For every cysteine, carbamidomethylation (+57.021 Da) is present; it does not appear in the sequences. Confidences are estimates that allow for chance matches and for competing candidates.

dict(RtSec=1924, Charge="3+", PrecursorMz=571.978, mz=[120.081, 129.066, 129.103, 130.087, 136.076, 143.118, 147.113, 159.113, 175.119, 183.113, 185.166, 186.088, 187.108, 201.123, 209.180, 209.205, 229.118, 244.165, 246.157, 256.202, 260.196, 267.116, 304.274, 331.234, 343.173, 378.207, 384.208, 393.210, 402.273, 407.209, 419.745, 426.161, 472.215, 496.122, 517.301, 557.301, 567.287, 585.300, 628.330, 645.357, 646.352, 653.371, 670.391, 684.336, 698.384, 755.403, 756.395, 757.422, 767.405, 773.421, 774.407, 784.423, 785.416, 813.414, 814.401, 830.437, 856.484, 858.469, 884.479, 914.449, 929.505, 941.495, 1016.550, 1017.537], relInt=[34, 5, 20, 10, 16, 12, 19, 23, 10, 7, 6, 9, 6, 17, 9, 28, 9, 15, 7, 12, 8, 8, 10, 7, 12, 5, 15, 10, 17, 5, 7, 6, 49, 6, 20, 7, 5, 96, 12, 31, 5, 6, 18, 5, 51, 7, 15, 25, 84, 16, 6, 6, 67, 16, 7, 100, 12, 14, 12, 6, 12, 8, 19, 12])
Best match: RADELLSVGQQDAALK
Match probability: 0.99
Alternative assignments: -
Calculated mass: 1712.9057 Da; Explained intensity: 74%; Cleavages seen: 13 of 15; Protein match: Putative eukaryotic initiation factor-3 subunit 10 (TGGT1_201680, S7WB14); Protein's organism: Toxoplasma gondii; Measured neutral mass: 1712.912 Da; Order not shown by the fragments: R1-D3
Identified fragments: 129.103 -> y1-18 | 130.087 -> y1-17 | 147.113 -> y1 | 159.113 -> internal SV-28 | 183.113 -> internal LS-18 | 186.088 -> internal GQ | 187.108 -> internal SV | 201.123 -> internal LS | 260.196 -> y2 | 331.234 -> y3 | 343.173 -> b3 | 378.207 -> y7-18^2+ | 384.208 -> b7-18^2+ | 393.210 -> b7^2+ | 402.273 -> y4 | 407.209 -> y8-17^2+ | 472.215 -> b4 | 517.301 -> y5 | 557.301 -> a5 | 567.287 -> b5-18 | 585.300 -> b5 | 628.330 -> y6-17 | 645.357 -> y6 | 670.391 -> a6 | 698.384 -> b6 | 755.403 -> y7-18 | 756.395 -> y7-17 | 757.422 -> a7 | 767.405 -> b7-18 | 773.421 -> y7 | 785.416 -> b7 | 813.414 -> y8-17 | 830.437 -> y8 | 856.484 -> a8 | 884.479 -> b8 | 929.505 -> y9

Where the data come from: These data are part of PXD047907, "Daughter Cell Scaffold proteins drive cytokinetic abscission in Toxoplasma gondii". Derived from Toxoplasma gondii GT1. The protease here was trypsin. Note that the instrument was Q Exactive.